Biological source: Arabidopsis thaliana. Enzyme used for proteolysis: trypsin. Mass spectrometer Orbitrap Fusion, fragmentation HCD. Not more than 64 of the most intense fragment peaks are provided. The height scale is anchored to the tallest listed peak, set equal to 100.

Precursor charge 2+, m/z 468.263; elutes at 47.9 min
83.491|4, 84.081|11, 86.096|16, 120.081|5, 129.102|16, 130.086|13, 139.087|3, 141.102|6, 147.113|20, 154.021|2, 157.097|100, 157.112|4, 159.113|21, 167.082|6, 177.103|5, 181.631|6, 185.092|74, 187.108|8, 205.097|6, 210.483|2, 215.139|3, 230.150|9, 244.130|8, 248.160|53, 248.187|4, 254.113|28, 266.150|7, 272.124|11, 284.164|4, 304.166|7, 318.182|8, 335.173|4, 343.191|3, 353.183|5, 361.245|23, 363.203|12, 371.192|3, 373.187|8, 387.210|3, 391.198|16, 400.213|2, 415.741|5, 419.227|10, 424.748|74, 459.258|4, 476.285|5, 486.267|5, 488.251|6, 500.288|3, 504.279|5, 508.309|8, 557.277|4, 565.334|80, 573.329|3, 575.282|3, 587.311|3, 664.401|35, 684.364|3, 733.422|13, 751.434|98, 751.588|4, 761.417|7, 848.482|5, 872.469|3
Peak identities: 147.11 y1; 248.16 y2; 361.25 y3; 508.31 y4; 565.33 y5; 664.40 y6; 751.43 y7; 848.48 y8; 424.75 y8^2; 185.09 b2; 272.12 b3; 371.19 b4; 575.28 b6; 129.10 y1-H2O; 130.09 y1-NH3; 230.15 y2-H2O; 733.42 y7-H2O; 415.74 y8-H2O^2; 167.08 b2-H2O; 254.11 b3-H2O; 353.18 b4-H2O; 557.28 b6-H2O; 157.10 a2; 244.13 a3; 459.26 p-H2O^2; 159.11 internal-SV-CO; 177.10 internal-GF-CO; 187.11 internal-SV; 205.10 internal-GF; 215.14 internal-IT; 304.17 internal-VGF; 318.18 internal-GFI; 391.20 internal-SVGF; 419.23 internal-GFIT; 488.25 internal-PSVGF; 84.08 imm K-NH3; 86.10 imm L/I; 120.08 imm F
Shortlist:
1. SPSVGFITK (firm, 99%)
Mods: none | Formula: C43H70N10O13 | Share of listed intensity explained: 88% | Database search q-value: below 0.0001